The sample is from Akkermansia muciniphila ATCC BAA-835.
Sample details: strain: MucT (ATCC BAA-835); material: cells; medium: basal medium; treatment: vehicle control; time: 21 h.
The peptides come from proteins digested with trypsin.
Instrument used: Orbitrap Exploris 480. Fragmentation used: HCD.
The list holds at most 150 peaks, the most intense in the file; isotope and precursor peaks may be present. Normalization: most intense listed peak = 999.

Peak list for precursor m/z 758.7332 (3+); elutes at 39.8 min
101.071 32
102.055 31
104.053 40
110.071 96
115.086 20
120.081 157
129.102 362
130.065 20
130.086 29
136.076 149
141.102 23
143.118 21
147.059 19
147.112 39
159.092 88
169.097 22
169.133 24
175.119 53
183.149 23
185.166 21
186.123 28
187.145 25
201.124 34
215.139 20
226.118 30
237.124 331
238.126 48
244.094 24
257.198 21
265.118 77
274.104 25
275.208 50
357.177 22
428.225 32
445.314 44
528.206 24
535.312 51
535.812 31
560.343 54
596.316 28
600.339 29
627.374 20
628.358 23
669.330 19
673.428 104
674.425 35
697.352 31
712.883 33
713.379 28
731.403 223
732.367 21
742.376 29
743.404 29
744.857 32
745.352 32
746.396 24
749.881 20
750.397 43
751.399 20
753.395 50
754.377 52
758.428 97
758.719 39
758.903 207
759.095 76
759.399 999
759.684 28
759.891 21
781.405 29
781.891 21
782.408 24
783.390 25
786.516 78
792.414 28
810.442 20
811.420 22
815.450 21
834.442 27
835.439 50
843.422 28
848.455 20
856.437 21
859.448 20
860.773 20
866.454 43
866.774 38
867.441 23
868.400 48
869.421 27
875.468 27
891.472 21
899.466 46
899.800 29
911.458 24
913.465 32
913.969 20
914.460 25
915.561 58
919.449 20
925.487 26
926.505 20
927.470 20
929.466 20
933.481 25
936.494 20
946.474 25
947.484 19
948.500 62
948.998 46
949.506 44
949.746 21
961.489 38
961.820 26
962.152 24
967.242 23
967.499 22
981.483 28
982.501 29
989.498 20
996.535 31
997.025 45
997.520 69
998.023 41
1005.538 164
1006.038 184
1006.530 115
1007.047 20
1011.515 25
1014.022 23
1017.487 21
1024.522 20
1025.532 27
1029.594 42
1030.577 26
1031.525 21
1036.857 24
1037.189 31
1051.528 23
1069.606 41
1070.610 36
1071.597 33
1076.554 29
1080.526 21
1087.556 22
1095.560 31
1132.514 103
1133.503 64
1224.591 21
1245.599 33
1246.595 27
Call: TYNFTRYADLNELLDAVKK [very strong]
Modified residues: none
Molecular formula: C103H160N26O32
Mass error: +3.8 ppm
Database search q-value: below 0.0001
Protein's organism: Akkermansia muciniphila
Residues whose order the peaks leave open: T1-Y2, F4-R6, Y7-A8, A16-V17
Identified fragments:
147.112 y1
275.208 y2
445.314 y4
560.343 y5
673.428 y6
786.516 y7
915.561 y8
1029.594 y9
746.396 y13 2+
948.500 y16 2+
1005.538 y17 2+
265.118 b2
783.390 b6
1017.487 b8
1132.514 b9
1245.599 b10
744.857 b12 2+
129.102 y1-H2O
130.086 y1-NH3
257.198 y2-H2O
815.450 y14-H2O 2+
866.454 y15-NH3 2+
996.535 y17-H2O 2+
997.025 y17-NH3 2+
237.124 a2
357.177 int(LNE)
102.055 Imm-E
120.081 Imm-F
136.076 Imm-Y
238.126 a2 13C
674.425 y6 13C
745.352 b12 2+ 13C
948.998 y16 2+ 13C
949.506 y16 2+ 13C2
997.520 y17-NH3 2+ 13C
998.023 y17-NH3 2+ 13C2
1006.038 y17 2+ 13C
1246.595 b10 13C